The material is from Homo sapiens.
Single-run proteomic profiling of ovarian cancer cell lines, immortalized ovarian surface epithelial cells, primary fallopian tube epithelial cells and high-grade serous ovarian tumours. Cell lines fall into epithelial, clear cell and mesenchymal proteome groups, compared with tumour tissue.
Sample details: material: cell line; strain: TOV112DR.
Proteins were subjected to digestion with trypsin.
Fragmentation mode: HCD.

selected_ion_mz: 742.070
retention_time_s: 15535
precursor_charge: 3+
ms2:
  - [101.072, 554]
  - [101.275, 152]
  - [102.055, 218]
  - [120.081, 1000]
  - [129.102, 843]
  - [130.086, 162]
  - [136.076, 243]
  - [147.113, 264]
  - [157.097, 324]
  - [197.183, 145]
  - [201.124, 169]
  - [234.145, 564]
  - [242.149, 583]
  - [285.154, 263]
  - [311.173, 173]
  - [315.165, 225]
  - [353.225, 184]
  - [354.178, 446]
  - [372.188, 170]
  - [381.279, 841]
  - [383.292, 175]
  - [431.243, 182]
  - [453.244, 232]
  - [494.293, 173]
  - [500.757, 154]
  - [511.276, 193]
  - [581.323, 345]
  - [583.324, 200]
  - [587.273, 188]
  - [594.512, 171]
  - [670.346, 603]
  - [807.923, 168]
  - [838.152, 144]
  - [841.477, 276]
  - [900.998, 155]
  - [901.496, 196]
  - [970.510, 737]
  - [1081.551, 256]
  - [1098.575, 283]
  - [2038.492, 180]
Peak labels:
ion	m/z
imm(F)	120.081
a1	129.102
y8	970.510
b6	670.346
int IQ	242.149
y2	234.145
imm(Q)	101.072
b3-H2O	354.178
y5	581.323
b1	157.097
y9	1098.575
y7	841.477
y1	147.113
b2	285.154
y9-NH3	1081.551
b4-H2O	453.244
int QSV	315.165
imm(E)	102.055
y4	494.293
b3	372.188
int IS	201.124
y1-NH3	130.086
Call: (carb)-LQSVQALTEIQEFISFISK
Probability: 99%
Close rivals: n/a
Formula: C101H162N24O32
Calculated monoisotopic mass: 2223.1787 Da
Bond coverage: 11 of 18
Protein match: DNA-dependent protein kinase catalytic subunit (PRKDC, P78527)